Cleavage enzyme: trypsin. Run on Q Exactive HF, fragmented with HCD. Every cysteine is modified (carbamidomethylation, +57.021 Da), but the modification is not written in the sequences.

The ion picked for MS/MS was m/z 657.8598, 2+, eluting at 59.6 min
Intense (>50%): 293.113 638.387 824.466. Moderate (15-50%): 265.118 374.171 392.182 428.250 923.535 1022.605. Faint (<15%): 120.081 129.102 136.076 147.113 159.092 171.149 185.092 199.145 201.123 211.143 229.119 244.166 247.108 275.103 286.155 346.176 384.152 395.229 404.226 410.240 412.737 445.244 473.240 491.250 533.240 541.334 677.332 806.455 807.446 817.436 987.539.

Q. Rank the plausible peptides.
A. EYVVWPLPSPK - very high

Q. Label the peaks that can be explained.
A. y1+ (147.113), y2+ (244.166), y4+ (428.250), y5+ (541.334), y6+ (638.387), y7+ (824.466), y7++ (412.737), y8+ (923.535), y9+ (1022.605), b2+ (293.113), b3+ (392.182), b4+ (491.250), b5+ (677.332), y1-H2O+ (129.102), y4-H2O+ (410.240), y7-H2O+ (806.455), y7-NH3+ (807.446), y7-NH3++ (404.226), b2-H2O+ (275.103), b3-H2O+ (374.171), b4-H2O+ (473.240), a2+ (265.118), internal-VV-CO (171.149), internal-PS (185.092), internal-VV (199.145), internal-PL (211.143), internal-VW (286.155), internal-PLPS (395.229), immonium Y (136.076), immonium W (159.092)